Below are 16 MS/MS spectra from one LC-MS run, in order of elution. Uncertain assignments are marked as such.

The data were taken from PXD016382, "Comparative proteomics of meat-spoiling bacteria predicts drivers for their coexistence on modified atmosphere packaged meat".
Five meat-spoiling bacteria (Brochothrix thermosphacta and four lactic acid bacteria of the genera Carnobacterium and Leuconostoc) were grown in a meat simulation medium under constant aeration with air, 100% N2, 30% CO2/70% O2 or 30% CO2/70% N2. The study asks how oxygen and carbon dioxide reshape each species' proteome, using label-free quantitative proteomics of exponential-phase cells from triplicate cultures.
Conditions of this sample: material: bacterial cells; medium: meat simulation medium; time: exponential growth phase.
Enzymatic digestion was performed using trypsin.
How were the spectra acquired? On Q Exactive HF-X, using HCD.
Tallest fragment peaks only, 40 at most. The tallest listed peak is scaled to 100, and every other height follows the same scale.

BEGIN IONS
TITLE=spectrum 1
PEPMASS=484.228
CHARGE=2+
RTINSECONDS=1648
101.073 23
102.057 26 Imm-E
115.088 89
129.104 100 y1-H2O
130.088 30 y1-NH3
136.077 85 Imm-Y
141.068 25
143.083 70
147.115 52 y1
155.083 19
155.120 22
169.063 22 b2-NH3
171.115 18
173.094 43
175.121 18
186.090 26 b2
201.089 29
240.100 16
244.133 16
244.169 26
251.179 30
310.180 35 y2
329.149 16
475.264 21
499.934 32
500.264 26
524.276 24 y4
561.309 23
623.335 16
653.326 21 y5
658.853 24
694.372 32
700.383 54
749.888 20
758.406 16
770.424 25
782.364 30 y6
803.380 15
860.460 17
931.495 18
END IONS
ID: ANEEDVYK, probability 0.99

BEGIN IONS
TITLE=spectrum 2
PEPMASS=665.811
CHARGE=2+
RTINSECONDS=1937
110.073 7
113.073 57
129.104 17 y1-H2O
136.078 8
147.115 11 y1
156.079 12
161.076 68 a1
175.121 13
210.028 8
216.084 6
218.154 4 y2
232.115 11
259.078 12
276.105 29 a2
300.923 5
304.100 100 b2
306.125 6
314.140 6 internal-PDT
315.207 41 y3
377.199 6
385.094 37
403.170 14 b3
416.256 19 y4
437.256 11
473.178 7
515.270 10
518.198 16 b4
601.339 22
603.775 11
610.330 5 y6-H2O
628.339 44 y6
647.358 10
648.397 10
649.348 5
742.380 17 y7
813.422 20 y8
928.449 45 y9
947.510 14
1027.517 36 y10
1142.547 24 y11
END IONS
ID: (+57.02)-MDVDANPDTPAK, probability 0.85 / other, probability 0.15

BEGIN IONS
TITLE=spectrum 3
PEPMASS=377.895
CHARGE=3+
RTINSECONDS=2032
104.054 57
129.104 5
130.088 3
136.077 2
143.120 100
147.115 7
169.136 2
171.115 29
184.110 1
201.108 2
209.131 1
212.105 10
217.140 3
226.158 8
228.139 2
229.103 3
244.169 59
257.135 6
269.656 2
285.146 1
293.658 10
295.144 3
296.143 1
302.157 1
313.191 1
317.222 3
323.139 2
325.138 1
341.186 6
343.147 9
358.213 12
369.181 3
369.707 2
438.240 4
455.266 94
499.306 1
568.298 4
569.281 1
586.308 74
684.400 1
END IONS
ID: unassigned

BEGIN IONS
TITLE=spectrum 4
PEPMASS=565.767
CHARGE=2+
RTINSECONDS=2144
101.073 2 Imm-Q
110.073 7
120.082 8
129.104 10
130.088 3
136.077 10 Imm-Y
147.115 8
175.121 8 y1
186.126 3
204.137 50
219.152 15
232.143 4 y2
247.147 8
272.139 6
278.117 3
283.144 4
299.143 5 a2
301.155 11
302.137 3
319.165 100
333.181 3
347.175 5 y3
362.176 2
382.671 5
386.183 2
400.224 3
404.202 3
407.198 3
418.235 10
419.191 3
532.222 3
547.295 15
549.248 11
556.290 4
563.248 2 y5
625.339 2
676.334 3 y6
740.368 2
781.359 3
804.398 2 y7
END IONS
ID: YYQLTDN(+0.98)GR, probability 0.85 / other, probability 0.15

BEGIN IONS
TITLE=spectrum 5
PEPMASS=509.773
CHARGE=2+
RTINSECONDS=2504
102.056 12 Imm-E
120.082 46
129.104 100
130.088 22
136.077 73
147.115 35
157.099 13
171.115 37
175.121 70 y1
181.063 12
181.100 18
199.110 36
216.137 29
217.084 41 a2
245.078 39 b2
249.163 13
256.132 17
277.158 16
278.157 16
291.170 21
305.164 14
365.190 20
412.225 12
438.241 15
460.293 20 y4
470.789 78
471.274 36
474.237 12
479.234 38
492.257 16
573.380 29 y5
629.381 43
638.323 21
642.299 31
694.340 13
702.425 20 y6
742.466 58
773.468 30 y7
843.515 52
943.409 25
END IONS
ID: DEAELTALR with an M+1 precursor, probability 0.99

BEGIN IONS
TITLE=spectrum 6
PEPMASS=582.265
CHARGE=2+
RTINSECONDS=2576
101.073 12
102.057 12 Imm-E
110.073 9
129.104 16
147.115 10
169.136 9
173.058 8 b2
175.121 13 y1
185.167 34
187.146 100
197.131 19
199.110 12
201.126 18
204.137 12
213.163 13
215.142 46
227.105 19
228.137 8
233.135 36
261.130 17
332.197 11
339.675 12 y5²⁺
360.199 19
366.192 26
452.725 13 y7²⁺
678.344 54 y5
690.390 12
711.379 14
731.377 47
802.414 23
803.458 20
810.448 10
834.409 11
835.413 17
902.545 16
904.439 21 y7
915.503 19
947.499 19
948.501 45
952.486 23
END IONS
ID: N(+0.98)GSPEPWGYR, probability 0.55 / other, probability 0.45

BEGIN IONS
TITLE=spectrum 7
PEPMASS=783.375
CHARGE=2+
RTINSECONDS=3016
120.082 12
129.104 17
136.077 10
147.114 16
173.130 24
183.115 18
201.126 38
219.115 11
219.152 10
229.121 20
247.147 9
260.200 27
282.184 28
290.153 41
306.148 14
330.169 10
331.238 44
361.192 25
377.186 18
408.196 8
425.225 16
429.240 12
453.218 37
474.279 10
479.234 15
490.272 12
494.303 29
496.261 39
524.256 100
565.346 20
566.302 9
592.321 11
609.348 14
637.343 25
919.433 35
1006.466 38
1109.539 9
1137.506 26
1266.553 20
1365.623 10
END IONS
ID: not identified

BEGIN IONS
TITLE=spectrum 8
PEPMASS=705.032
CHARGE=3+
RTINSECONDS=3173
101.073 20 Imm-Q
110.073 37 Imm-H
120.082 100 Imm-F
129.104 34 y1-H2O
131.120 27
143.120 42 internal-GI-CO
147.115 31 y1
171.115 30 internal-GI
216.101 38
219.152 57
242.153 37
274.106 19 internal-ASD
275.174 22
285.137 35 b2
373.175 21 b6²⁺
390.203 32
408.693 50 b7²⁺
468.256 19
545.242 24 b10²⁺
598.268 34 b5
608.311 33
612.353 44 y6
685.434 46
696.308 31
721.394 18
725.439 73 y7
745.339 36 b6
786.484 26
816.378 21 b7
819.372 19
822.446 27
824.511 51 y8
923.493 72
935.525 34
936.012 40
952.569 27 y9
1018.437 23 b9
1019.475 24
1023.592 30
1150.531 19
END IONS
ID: HFSPEFASDAAQVLSAHGIK with an M+1 precursor, probability 0.99

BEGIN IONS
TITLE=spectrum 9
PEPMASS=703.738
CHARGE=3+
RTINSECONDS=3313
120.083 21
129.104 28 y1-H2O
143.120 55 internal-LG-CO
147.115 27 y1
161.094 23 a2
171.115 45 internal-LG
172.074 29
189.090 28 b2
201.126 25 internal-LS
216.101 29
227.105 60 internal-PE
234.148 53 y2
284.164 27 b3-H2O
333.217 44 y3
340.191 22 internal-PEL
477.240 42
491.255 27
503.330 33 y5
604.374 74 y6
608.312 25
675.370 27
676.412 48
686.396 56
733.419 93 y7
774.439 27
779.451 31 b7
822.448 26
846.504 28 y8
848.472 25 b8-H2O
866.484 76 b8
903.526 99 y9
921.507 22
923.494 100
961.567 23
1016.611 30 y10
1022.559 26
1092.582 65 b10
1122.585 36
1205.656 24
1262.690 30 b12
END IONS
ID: STLLNHLSPELGLETGIVSK with an M+1 precursor, probability 0.99

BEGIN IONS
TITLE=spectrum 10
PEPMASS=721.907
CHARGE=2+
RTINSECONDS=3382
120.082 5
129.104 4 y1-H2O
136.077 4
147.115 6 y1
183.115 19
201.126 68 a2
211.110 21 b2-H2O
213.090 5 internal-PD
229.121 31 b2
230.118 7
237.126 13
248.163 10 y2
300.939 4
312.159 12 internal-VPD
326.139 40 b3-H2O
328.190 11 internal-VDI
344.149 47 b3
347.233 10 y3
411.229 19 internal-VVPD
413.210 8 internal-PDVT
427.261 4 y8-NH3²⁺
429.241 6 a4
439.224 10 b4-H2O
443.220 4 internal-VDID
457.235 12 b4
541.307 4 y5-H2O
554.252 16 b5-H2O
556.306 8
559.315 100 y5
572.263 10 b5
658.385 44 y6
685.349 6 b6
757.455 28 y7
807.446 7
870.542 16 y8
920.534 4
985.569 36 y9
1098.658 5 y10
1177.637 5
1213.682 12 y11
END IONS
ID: EVDIDLVVPDVTK with an M+1 precursor, probability 0.99

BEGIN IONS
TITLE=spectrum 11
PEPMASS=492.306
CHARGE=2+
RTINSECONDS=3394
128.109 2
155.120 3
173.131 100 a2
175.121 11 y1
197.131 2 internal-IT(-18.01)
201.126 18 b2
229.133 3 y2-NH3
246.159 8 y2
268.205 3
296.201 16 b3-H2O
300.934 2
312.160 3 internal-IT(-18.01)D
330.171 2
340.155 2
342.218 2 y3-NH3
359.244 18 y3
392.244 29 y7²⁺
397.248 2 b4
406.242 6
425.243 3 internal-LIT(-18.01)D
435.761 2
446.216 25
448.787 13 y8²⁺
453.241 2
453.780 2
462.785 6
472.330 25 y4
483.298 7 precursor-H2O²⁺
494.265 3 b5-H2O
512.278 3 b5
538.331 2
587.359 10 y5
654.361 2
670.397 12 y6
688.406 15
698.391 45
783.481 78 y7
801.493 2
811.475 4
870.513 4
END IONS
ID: SLIT(-18.01)DIIAR, probability 0.55 / other, probability 0.45

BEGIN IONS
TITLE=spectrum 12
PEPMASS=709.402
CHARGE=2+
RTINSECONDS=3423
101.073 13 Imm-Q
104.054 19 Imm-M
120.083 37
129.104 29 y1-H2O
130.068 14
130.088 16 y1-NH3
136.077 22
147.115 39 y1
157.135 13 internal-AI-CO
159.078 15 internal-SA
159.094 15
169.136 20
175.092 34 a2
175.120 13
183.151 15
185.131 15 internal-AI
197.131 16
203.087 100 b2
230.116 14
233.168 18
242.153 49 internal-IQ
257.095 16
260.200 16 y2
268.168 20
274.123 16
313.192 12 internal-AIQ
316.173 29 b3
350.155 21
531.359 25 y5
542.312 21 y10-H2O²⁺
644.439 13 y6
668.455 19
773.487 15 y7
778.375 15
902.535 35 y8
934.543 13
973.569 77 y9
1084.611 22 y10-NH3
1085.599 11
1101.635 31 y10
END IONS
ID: MAIQAEEISALIK with an M+1 precursor, probability 0.99

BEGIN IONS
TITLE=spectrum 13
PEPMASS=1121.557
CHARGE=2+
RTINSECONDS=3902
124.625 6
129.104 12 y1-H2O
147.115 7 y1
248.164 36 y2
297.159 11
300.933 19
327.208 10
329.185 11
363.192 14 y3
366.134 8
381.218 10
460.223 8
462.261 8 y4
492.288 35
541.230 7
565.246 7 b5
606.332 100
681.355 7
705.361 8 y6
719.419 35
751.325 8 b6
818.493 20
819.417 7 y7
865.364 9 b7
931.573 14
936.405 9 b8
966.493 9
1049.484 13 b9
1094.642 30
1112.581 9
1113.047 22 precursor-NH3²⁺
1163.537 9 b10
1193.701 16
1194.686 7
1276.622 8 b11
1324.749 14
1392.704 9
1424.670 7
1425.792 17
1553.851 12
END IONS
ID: (+26.02)-HGQSEWNALNLFNGWVDTK, probability 0.50 / other, probability 0.50

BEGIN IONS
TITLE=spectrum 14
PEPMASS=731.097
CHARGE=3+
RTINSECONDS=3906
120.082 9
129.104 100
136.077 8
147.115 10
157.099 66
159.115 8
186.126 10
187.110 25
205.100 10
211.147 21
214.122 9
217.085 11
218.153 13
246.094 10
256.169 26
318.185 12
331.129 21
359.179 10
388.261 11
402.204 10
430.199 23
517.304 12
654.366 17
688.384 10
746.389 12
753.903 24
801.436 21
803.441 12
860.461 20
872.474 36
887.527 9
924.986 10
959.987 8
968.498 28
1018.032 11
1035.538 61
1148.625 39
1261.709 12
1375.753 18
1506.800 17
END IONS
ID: unidentified

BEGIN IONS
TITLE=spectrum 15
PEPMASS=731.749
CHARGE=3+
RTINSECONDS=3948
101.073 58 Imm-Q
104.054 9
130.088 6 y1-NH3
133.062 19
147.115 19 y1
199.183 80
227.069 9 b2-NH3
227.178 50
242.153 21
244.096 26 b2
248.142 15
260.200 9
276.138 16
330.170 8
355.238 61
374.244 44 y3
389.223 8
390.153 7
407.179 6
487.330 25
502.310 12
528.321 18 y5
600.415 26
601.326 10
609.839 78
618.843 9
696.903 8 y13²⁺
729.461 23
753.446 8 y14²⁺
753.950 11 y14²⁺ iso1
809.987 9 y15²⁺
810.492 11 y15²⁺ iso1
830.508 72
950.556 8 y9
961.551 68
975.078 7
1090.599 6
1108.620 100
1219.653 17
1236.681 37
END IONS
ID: DQTDILLSELLTAHLPGQVK with an M+2 precursor, probability 0.90

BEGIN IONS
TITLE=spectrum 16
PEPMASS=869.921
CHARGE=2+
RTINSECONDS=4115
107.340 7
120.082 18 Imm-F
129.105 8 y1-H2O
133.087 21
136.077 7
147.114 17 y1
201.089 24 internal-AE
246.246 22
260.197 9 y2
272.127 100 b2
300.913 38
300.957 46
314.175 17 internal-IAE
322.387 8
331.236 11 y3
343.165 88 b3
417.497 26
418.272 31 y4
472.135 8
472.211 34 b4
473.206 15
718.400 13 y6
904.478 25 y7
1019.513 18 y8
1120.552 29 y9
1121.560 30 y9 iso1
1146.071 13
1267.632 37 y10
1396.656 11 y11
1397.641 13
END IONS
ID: (+43.01)-DIAEFTDWNWSALK, probability 0.85 / other, probability 0.15